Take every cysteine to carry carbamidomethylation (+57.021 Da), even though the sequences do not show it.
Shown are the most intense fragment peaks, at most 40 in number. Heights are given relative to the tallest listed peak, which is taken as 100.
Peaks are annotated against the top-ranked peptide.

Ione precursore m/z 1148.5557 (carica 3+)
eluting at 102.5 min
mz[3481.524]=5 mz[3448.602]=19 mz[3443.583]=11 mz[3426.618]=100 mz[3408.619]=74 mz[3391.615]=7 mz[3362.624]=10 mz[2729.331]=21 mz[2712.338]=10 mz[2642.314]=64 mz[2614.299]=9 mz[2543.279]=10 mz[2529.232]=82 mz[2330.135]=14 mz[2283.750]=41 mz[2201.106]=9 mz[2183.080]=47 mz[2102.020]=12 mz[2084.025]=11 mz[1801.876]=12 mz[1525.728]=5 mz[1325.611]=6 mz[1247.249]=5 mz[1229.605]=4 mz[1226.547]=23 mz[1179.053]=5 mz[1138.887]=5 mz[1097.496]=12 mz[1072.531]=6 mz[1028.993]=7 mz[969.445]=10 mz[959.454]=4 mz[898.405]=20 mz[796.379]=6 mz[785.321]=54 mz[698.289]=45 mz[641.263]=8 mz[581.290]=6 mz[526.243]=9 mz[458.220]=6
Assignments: 526.243: y4, 641.263: y5, 698.289: y6, 785.321: y7, 898.405: y8, 969.445: y9, 1097.496: y10, 1226.547: y11, 1325.611: y12, 581.290: b6, 796.379: b8, 959.454: b9, 1072.531: b10, 1801.876: b17, 458.220: int(EISQ)
First choice: VPDTPANTYISITGEEISQTVEQAISGDFM(ox)GR isolated at M+1 (0.90)
PTMs: oxidation on M30
Chemical formula: C147H232N38O55S
Monoisotopic mass: 3441.6246 Da
Bonds covered: 14 of 31
Observed mass: 3442.645 Da (M+1 peak)
Order not fixed by the main ion series: V1-A6, N7-T8, S11-I17, S18-T20, F29-R32

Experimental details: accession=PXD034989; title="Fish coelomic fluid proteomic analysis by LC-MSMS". Cleavage enzyme: trypsin. Instrument | timsTOF Pro.